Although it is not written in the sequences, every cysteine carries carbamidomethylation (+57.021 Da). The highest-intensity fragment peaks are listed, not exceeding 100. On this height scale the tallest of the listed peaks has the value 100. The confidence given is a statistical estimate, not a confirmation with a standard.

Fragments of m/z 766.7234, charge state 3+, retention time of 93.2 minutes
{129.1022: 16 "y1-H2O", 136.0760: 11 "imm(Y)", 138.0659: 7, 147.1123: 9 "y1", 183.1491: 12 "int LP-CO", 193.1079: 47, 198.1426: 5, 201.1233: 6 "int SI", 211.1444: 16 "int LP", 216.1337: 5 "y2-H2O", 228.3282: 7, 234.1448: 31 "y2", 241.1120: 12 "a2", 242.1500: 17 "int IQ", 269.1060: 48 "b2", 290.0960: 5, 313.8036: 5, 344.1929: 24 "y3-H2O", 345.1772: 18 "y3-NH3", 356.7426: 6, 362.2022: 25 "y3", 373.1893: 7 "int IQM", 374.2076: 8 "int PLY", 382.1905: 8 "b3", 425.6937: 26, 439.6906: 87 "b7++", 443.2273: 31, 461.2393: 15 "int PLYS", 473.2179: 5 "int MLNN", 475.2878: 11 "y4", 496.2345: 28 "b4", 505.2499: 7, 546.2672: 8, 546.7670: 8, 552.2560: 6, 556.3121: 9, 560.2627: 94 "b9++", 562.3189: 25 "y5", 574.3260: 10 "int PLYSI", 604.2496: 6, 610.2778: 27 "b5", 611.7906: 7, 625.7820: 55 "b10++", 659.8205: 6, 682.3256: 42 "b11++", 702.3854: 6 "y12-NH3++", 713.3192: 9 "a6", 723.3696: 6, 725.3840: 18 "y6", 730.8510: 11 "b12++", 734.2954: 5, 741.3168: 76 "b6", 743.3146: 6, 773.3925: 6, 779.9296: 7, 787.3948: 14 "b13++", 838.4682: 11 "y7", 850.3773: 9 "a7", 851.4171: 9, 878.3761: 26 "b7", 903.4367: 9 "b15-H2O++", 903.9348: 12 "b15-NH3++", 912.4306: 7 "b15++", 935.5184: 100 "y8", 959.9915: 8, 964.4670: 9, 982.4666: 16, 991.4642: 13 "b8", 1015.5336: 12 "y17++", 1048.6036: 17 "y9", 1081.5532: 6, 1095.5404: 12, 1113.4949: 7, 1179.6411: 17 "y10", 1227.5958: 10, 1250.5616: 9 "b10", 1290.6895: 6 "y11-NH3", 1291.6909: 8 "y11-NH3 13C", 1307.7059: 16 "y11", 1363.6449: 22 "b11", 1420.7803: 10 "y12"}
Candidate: HMLNNMHIQMLPLYSIQSK
Confidence in the match: 99%
Chemical formula: C101H164N28O27S3
Monoisotopic mass: 2297.1483 Da
Matched intensity: 79%
Residues whose order the peaks leave open: H1-M2

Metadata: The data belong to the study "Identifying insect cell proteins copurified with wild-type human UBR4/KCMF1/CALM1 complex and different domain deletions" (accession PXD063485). The analysed material came from Trichoplusia ni. Conditions of this sample: strain: High Five cells; material: purified recombinant human UBR4/KCMF1/CALM1 complex with copurified insect proteins; extract: HisTrap affinity and size-exclusion purification. The enzyme used for digestion was trypsin. Fragmentation was carried out by HCD, with Orbitrap Exploris 480 as the instrument.